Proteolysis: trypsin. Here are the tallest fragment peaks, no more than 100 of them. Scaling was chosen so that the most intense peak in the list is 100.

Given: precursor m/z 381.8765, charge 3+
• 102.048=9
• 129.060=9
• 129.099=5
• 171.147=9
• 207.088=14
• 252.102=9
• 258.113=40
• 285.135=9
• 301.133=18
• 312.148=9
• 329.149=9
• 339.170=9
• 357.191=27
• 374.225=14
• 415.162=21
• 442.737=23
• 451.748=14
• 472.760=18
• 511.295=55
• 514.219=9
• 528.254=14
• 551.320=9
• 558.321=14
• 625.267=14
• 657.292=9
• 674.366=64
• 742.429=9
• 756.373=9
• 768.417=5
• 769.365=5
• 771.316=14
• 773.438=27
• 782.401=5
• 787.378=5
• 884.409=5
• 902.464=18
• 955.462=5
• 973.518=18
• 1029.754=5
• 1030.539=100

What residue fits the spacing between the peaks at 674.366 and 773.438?
It works out to 99.072, which fits valine (V) (residue mass 99.068).

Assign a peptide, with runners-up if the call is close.
#1 IGAEVYHNLK: 99%

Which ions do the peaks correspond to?
374.225  y3
511.295  y4
674.366  y5
773.438  y6
902.464  y7
451.748  y7²⁺
973.518  y8
1030.539  y9
884.409  b8
442.737  y7-H2O²⁺
955.462  y8-H2O
258.113  GAE internal
301.133  YH internal
528.254  YHNL internal

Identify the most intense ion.
The annotation at m/z 1030.539 is y9, which stands for the last 9 residues (GAEVYHNLK), charge 1+.

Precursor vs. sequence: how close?
We calculate m/z 381.8767, so the error is -0.6 ppm.

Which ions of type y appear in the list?
y3, y4, y5, y6, y7, y8 and y9.